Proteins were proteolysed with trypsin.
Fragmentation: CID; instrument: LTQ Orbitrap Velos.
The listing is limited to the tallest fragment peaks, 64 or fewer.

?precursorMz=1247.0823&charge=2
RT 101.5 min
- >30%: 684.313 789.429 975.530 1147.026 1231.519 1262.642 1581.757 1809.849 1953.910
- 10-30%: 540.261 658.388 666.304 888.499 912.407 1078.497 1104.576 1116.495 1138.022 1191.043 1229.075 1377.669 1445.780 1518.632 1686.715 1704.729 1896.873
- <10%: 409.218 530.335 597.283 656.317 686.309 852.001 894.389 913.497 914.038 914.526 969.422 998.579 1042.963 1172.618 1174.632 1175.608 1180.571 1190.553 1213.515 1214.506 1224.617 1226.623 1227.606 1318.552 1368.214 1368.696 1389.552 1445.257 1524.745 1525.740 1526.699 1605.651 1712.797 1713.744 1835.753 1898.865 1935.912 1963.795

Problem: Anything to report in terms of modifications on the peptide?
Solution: None to report.

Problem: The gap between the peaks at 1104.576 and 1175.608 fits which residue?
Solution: That is a gap of 71.032, so it matches alanine (A) (residue mass 71.037).

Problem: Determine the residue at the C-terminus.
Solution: Arginine [R].

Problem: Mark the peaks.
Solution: y16 (1809.849), y11 (1262.642), y21^2+ (1147.026), y14 (1581.757), y6 (789.429), b7 (684.313), y8 (975.530), y18 (1953.910), b12 (1231.519), y12 (1377.669), b7-H2O (666.304), b15 (1518.632), b11 (1116.495), y9 (1104.576), b9 (912.407), y17 (1896.873), b5 (540.261), y21-H2O^2+ (1138.022), b17 (1704.729), y5 (658.388), y7 (888.499), b17-H2O (1686.715), y20^2+ (1078.497), y13 13C (1525.740), y13 (1524.745), y10 (1175.608), b6 (597.283), y4 (530.335), b4 (409.218), y22^2+ (1190.553), a7 (656.317), y18-H2O (1935.912), b18 (1835.753), b13 (1318.552), b9-H2O (894.389), b10 (969.422), b16 (1605.651), y15 (1712.797), b12-H2O (1213.515), y19^2+ (1042.963)

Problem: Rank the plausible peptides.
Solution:
1. ISHAMGSPMGFDSAESVMQEILR [99%]

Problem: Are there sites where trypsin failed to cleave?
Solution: No site was missed.